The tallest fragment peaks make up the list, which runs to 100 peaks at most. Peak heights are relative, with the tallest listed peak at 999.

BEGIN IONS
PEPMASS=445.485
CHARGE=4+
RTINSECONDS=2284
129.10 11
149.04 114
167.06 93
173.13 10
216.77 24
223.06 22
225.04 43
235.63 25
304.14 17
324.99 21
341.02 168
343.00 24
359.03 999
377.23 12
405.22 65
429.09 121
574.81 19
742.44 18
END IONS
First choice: RTFPEPGDHPGVLATGK
Assignment confidence: 0.60
Measured neutral mass: 1777.911 Da
Fragment ions:
129.10	y1-H2O
377.23	a3
405.22	b3
574.81	y12 2+
742.44	y8

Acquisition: Organism(s): Mus musculus. The sample: strain: NRAS-mutated mouse melanoma cells; material: cultured melanoma cells; medium: HAM F-12 with 10% fetal bovine serum; extract: anti-ARAF immunoprecipitation, on-bead tryptic digest. Enzyme used for proteolysis: trypsin. Spectra from Q Exactive HF-X, fragmentation method HCD.